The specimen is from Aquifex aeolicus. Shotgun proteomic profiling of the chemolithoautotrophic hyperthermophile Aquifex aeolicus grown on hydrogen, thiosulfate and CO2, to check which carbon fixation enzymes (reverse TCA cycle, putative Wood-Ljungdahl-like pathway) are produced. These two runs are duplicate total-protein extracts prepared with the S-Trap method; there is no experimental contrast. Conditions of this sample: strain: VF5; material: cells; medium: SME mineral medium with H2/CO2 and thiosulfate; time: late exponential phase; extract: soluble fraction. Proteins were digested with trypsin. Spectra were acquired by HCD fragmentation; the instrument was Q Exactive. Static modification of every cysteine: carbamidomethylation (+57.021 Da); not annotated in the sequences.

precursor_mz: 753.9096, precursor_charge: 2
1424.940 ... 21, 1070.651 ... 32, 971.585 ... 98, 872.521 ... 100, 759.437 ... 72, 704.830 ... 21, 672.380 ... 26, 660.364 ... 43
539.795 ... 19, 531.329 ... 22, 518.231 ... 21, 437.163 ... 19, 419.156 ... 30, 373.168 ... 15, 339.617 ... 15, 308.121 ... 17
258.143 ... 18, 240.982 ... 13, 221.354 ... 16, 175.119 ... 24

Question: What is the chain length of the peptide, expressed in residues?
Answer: Length: 13 residues.

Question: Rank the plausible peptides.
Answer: YGSEVVLVEIKDR [0.99]

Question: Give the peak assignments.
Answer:
- 175.119: y1
- 308.121: b3
- 373.168: internal GSEV
- 419.156: b4-H2O
- 437.163: b4
- 518.231: b5-H2O
- 531.329: y4
- 660.364: y5
- 672.380: y12^2+
- 759.437: y6
- 872.521: y7
- 971.585: y8
- 1070.651: y9

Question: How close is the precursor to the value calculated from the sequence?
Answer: The theoretical value, m/z 753.9118, yields a relative error of -2.9 ppm.

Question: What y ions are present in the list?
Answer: y1, y4, y5, y6, y7, y8, y9 and y12.